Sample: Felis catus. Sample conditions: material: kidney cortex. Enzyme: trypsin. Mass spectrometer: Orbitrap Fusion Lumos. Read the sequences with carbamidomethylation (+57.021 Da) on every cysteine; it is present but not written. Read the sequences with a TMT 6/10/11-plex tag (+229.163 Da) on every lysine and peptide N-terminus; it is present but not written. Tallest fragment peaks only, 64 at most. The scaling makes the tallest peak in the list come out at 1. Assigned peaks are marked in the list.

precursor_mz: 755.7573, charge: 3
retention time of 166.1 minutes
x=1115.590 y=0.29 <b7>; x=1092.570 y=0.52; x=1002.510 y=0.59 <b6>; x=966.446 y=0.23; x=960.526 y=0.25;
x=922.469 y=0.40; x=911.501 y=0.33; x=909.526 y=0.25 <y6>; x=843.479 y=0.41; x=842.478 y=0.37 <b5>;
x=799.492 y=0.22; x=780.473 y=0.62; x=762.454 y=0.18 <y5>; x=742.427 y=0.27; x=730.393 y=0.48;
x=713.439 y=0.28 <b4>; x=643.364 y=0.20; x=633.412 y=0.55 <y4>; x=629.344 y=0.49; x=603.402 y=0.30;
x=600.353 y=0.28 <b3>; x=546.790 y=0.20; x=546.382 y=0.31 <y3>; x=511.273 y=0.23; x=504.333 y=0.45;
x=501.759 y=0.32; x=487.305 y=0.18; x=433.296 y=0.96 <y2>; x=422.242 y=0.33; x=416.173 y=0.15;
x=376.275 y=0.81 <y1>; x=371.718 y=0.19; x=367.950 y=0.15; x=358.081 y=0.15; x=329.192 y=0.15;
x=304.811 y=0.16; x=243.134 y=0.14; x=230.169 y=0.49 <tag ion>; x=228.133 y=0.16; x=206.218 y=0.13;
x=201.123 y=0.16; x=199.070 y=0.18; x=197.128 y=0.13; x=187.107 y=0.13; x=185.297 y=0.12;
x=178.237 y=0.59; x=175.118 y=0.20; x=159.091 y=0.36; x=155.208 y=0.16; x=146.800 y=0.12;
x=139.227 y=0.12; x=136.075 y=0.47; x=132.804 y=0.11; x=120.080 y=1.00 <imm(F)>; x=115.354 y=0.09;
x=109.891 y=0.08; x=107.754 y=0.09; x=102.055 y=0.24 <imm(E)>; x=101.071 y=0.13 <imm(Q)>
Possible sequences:
#1 ELQLECLLGAFESLGK (near certain)
Formula: C96[13C]8H171N21[15N]2O30S | Monoisotopic mass: 2264.2492 Da | Share of listed intensity explained: 38% | Bonds covered: 11 of 15 | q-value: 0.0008 | From protein: Ecm29 proteasome adaptor and scaffold (ECPAS, A0ABI7WG39) | Organism: Felis catus | Measured neutral mass: 2264.250 Da